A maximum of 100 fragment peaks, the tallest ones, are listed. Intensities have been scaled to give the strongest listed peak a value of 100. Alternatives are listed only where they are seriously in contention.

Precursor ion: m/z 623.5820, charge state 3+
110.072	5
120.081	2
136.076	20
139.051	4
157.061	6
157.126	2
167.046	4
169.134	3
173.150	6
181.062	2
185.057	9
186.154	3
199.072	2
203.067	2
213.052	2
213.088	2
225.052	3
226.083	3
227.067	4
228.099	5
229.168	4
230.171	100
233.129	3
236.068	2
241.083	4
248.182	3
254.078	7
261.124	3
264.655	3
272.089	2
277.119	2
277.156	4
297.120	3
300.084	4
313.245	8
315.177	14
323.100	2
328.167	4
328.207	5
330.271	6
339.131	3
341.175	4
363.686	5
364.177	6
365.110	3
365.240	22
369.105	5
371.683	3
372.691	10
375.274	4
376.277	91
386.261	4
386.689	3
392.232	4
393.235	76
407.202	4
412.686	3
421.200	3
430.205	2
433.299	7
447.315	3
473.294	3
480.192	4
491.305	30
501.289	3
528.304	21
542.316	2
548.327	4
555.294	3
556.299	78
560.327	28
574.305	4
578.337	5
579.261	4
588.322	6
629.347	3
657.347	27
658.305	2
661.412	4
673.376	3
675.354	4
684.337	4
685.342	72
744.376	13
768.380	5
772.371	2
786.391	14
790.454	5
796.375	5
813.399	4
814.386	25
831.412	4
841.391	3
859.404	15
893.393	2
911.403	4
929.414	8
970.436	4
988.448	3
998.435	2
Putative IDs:
#1 (tmt)-YYEEDS(ph)DS(ph)DK(tmt): 0.99
Mods: a TMT 6/10/11-plex tag on the N-terminus, phosphorylation on S6, phosphorylation on S8 and a TMT 6/10/11-plex tag on K10 | Elemental formula: C68[13C]8H113N13[15N]2O35P2 | Monoisotopic mass: 1867.7208 Da | Error: +1.8 ppm | Intensity explained: 65% | Residues the ladder does not order: S6-D7
What each peak is:
m/z 136.076: imm. Y
m/z 230.171: tag ion
m/z 365.240: a1
m/z 376.277: y1
m/z 393.235: b1
m/z 473.294: y2-H2O
m/z 491.305: y2
m/z 528.304: a2
m/z 556.299: b2
m/z 560.327: y3-H3PO4
m/z 657.347: a3
m/z 658.305: y3
m/z 675.354: y4-H3PO4
m/z 685.342: b3
m/z 786.391: a4
m/z 796.375: b4-H2O
m/z 814.386: b4
m/z 911.403: b5-H2O
m/z 929.414: b5
m/z 998.435: b6-H3PO4

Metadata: The biological source of the sample is Mus musculus.